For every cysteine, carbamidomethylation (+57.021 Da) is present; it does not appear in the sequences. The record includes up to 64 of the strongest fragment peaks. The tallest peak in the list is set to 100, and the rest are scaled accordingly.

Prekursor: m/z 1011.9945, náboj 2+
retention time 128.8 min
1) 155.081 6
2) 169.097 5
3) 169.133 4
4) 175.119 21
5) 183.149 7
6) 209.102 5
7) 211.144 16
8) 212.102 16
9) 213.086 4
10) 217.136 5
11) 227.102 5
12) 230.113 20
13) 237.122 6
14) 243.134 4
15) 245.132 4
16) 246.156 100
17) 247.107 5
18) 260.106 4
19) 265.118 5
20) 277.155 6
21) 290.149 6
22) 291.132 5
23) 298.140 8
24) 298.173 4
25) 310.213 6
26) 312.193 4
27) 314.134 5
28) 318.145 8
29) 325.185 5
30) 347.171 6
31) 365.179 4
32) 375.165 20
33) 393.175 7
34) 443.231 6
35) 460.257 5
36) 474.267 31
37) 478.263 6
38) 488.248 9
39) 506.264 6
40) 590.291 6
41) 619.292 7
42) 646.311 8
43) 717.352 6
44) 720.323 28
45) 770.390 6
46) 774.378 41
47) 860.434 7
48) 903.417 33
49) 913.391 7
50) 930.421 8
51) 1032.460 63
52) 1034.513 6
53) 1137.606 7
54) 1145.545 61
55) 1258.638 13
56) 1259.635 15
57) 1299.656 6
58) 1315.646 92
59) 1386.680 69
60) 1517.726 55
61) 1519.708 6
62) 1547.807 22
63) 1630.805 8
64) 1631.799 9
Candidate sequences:
- GATYLMAGLIEEGAGDLDAR, 0.99
PTMs: none
Elemental formula: C86H139N23O31S
Explained intensity: 77%
Backbone bonds with an ion: 15 of 19
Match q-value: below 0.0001
Organism: Ruegeria pomeroyi
Measured neutral mass: 2021.974 Da
Order taken from the database: G1-T3, G15-D16, L17-D18
Identified fragments: 246.156 y2; 1315.646 y13; 1386.680 y14; 1032.460 y10; 1145.545 y11; 1517.726 y15; 774.378 y8; 903.417 y9; 474.267 y4; 175.119 y1; 230.113 b3; 375.165 b4-H2O; 212.102 b3-H2O; 1259.635 y12 M+1; 1258.638 y12; 1631.799 y16 M+1; 488.248 b5-H2O; 646.311 y6; 1630.805 y16; 393.175 b4; 619.292 b6-H2O; 860.434 b9-H2O; 237.122 int(TY-CO); 506.264 b5; 478.263 a5; 717.352 y7; 277.155 int(YL); 247.107 int(TY-H2O); 265.118 int(TY); 217.136 int(LM-CO); 365.179 a4; 243.134 int(IE); 260.106 int(MAG); 245.132 int(LM)

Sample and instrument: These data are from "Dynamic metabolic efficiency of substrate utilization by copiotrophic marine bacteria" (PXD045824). Organisms in this study: Alteromonas macleodii and Ruegeria pomeroyi DSS-3. Conditions of this sample: strain: DSS-3; material: cells; medium: acetate. The peptides come from proteins digested with trypsin. The peptides were measured on Orbitrap Fusion.